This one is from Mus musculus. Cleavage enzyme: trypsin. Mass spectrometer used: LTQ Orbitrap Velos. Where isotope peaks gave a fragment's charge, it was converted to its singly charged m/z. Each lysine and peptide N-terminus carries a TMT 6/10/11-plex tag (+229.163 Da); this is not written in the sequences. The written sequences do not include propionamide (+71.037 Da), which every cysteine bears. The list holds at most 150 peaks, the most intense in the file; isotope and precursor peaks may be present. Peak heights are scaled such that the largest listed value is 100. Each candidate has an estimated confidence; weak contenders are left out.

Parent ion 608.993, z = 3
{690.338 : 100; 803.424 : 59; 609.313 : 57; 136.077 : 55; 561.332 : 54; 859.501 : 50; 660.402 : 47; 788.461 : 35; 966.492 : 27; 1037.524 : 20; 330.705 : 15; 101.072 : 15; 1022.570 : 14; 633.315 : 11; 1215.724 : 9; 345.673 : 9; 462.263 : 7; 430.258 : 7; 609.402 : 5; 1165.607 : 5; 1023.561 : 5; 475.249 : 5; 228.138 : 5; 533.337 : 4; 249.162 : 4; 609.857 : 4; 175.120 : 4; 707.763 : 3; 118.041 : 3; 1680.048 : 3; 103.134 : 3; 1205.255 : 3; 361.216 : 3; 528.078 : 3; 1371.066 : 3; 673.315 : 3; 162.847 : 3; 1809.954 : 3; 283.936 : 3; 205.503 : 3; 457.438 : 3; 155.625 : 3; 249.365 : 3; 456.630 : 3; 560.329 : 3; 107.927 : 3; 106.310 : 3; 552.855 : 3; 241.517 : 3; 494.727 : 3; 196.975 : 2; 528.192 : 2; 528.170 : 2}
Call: MTVVQAYIGGTHYR
Confidence in the match: firm, 99%
Close rivals: none in contention
Monoisotopic mass: 1823.9555 Da
Cleavages seen: 11 of 13
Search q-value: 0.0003
Protein match: Plasma membrane calcium-transporting ATPase 4 (Atp2b4, Q6Q477)
Protein positions: 476-489
Taxon: Mus musculus
Measured neutral mass: 1823.957 Da
Order taken from the database: G10-T11, H12-Y13
Peak assignments: 175.120 [y1] | 475.249 [y3] | 633.315 [y5] | 690.338 [y6] | 345.673 [y6(2+)] | 803.424 [y7] | 966.492 [y8] | 1037.524 [y9] | 361.216 [b1] | 462.263 [b2] | 561.332 [b3] | 660.402 [b4] | 788.461 [b5] | 859.501 [b6] | 1022.570 [b7] | 673.315 [y6-NH3] | 533.337 [a3] | 228.138 [internal VQ] | 101.072 [Q immonium] | 136.077 [Y immonium]